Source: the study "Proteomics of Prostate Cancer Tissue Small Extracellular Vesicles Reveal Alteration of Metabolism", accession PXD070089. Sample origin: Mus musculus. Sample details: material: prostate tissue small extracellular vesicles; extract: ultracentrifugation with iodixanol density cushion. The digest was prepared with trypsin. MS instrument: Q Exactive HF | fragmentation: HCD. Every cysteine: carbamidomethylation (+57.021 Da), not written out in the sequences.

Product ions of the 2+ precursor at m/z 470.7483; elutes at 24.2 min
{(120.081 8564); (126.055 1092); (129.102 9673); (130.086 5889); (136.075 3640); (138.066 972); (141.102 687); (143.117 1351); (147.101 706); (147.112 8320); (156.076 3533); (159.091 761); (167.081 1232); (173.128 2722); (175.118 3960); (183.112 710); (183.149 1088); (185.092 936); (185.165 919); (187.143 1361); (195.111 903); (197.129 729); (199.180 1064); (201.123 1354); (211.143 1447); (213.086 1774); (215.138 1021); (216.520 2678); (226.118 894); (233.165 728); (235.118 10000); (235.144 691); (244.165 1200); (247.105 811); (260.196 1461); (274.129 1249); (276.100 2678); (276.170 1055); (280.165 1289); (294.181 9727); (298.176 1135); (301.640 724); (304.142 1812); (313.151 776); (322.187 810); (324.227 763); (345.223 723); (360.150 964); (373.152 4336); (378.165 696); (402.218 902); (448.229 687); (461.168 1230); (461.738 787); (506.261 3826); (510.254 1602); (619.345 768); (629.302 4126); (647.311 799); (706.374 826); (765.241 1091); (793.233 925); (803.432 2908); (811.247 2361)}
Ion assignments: 120.081 is imm F, 129.102 is y_1-H2O, 130.086 is y_1-NH3, 147.112 is y_1, 167.081 is internal PS-H2O, 173.128 is internal SL-CO, 183.112 is internal SL-H2O, 183.149 is internal LP-CO, 185.092 is internal PS, 201.123 is internal SL, 211.143 is internal LP, 213.086 is internal PD, 235.118 is b_2, 276.170 is y_2-H2O, 280.165 is internal PSL-H2O, 294.181 is y_2, 298.176 is internal PSL, 304.142 is b_3-H2O, 402.218 is y_7++, 461.738 is precursor-H2O++, 506.261 is y_4, 510.254 is internal PSLPD, 619.345 is y_5, 629.302 is b_6-H2O, 647.311 is b_6, 706.374 is y_6, 803.432 is y_7
Peptide call: HPSLPDFK (0.99)
Chemical formula: C44H65N11O12
Monoisotopic mass: 939.4814 Da
Backbone bonds with an ion: 6 of 7
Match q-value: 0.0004
Source protein: Mucin-2 (Fcgbpl1, E9PVG8)
Protein positions: 481-488
Termini: one end was not made by the enzyme